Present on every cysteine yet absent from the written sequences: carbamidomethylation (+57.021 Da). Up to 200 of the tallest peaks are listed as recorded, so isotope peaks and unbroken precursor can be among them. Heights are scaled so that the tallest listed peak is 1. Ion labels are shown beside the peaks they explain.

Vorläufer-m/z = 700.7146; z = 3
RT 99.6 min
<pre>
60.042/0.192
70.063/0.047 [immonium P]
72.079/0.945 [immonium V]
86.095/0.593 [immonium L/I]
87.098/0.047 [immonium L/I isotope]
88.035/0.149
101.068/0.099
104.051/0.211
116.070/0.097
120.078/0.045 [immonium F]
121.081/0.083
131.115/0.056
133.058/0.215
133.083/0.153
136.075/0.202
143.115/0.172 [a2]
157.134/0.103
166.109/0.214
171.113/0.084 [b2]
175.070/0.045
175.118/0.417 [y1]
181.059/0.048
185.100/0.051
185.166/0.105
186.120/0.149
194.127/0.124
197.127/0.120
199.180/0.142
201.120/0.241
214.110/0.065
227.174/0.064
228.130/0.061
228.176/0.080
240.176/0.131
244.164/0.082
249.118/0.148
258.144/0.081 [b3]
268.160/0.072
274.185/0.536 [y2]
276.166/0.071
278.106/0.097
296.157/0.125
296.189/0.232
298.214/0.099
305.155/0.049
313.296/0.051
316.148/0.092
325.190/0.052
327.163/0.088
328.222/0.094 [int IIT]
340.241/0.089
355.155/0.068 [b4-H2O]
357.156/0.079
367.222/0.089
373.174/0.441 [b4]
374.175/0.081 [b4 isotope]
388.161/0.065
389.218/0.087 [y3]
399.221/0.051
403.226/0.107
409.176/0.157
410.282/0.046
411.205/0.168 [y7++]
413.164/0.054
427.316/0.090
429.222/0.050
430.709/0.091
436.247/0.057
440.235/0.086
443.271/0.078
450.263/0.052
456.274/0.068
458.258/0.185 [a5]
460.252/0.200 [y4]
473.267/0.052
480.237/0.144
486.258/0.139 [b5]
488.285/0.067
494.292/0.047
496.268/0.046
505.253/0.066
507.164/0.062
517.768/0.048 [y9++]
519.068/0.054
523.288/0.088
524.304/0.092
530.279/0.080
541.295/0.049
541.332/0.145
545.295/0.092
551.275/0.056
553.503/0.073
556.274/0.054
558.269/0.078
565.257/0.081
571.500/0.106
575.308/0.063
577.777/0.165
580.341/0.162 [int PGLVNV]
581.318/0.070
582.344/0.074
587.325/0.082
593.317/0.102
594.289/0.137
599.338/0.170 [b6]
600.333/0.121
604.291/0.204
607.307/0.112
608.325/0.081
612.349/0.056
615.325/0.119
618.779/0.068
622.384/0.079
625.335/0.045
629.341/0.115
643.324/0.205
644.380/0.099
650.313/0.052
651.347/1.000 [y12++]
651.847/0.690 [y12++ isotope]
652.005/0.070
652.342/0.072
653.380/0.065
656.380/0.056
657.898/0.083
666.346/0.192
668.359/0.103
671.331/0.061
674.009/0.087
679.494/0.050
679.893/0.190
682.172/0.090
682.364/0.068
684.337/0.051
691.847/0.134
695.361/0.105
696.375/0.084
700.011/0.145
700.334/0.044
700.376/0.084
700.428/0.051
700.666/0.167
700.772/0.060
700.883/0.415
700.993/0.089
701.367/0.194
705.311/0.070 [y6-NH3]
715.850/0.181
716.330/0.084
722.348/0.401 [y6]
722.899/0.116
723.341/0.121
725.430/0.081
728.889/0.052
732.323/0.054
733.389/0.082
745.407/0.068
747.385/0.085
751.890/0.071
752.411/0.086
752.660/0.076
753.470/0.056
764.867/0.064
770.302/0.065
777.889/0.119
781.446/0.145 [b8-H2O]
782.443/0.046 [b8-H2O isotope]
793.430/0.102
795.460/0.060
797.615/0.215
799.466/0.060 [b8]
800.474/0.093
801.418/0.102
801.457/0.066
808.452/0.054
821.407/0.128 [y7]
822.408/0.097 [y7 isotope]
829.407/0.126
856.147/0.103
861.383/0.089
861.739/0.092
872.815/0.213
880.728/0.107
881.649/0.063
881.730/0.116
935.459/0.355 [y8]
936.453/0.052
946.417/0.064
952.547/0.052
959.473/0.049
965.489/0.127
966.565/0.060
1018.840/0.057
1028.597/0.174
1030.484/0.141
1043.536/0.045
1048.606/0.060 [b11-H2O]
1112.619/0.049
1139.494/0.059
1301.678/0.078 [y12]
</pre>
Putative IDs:
1) GISDIITVPGLVNVDFADVR: very strong, 99%
Molecular formula: C94H154N24O30 | Error: -2.0 ppm | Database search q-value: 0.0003 | Protein: Cell division protein FtsZ-2-2-like protein (L484_015396, W9RNX7) | Observed mass: 2099.122 Da

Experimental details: The biological source of the sample is Morus alba. The proteins underwent trypsin digestion. Spectra were acquired by CID fragmentation; the instrument was 6550 iFunnel Q-TOF LC/MS.